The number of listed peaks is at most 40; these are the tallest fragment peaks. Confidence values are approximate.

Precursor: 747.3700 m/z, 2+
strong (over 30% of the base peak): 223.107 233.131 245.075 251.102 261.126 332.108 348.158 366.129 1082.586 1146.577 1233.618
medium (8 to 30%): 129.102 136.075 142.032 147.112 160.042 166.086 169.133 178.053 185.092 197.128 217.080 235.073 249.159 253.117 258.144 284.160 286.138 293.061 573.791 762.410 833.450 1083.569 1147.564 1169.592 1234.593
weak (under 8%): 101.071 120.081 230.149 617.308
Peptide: M(+15.99)ISPSEAGAM(+15.99)VLQK
Posterior probability: 0.90
Next best: none
Mods: oxidation on M1 and oxidation on M10; Elemental formula: C62H108N16O22S2; Monoisotopic mass: 1492.7266 Da; Precursor mass error: -0.7 ppm; Share of listed intensity explained: 58%; Backbone bonds with an ion: 5 of 13; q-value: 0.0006
Assignments:
ion	m/z
b2	261.126
a2	233.131
b3	348.158
y11	1146.577
y11-CH4SO	1082.586
y12	1233.618
y1-H2O	129.102
y2-NH3	258.144
y7	762.410
y1	147.112
y8	833.450
y11++	573.791
b2-CH4SO	197.128
internal-SP	185.092
internal-SE	217.080
b3-CH4SO	284.160
y12++	617.308
immonium Q	101.071

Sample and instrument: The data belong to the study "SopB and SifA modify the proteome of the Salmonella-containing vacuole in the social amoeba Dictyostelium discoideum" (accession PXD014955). Species listed for the study: Dictyostelium discoideum and Salmonella enterica subsp. enterica serovar Typhimurium str. 14028S. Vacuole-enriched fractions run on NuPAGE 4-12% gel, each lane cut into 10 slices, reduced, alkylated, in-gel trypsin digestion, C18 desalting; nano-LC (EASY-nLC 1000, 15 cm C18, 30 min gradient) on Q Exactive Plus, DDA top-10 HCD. Experimental condition: fraction: gel slice 4. Protease used: trypsin. Fragmentation | HCD.